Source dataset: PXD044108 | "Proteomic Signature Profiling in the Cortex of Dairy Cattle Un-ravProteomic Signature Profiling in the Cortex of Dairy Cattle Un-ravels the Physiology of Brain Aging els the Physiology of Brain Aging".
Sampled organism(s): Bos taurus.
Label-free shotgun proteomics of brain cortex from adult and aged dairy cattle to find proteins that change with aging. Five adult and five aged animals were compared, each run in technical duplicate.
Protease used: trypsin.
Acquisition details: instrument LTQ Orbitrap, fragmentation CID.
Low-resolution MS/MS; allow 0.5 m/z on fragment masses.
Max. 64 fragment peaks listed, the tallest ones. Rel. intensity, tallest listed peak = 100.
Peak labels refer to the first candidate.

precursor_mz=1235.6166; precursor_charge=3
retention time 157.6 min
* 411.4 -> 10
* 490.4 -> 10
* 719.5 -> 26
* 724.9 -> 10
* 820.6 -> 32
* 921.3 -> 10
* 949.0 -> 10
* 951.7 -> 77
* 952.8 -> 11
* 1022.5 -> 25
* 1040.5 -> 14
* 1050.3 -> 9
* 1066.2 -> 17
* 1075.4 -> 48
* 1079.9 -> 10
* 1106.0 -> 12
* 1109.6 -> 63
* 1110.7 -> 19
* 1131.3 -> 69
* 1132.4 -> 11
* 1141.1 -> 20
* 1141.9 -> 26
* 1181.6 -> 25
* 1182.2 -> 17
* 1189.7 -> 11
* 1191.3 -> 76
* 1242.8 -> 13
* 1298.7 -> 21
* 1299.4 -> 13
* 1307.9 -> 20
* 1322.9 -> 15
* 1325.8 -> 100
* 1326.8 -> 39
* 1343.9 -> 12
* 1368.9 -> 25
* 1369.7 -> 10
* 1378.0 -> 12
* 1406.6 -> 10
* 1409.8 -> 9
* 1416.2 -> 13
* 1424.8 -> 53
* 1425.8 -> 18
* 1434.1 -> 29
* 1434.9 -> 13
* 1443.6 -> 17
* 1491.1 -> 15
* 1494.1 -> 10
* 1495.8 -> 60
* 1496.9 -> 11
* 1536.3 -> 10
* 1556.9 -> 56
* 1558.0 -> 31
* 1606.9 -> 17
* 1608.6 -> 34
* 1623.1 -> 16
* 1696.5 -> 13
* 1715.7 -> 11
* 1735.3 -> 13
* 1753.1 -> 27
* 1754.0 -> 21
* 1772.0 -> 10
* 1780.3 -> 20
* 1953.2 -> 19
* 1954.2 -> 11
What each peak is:
y_4	490.4
y_6	719.5
y_7	820.6
y_8 or b_9	951.7
y_9	1022.5
y_20++	1075.4
b_20++	1106.0
y_10	1109.6
y_10 isotope	1110.7
y_31+++	1131.3
b_21++	1141.1
b_11-H2O	1189.7
b_24++	1298.7
b_12	1322.9
y_12	1325.8
y_12 isotope	1326.8
b_26-H2O++ or y_25-H2O++	1368.9
y_25++ or b_26++	1378.0
b_13	1409.8
y_13	1424.8
y_13 isotope	1425.8
b_27++	1443.6
y_27++	1491.1
b_28++	1494.1
y_14	1495.8
y_14 isotope	1496.9
b_14	1556.9
b_14 isotope	1558.0
y_15-NH3	1606.9
b_30++	1608.6
b_32++	1715.7
b_16 or y_16	1753.1
b_33++	1780.3
b_18 or y_18	1953.2
Likeliest peptide: GQEPPTDILKQDSFPVSLEQAVTDSAMTTQTLEK - 0.99
Elemental formula: C159H258N40O59S
Precursor mass error: +3.8 ppm
Share of listed intensity explained: 68%
Bonds covered: 15 of 33
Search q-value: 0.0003
Organism: Bos taurus
Neutral mass: 3703.828 Da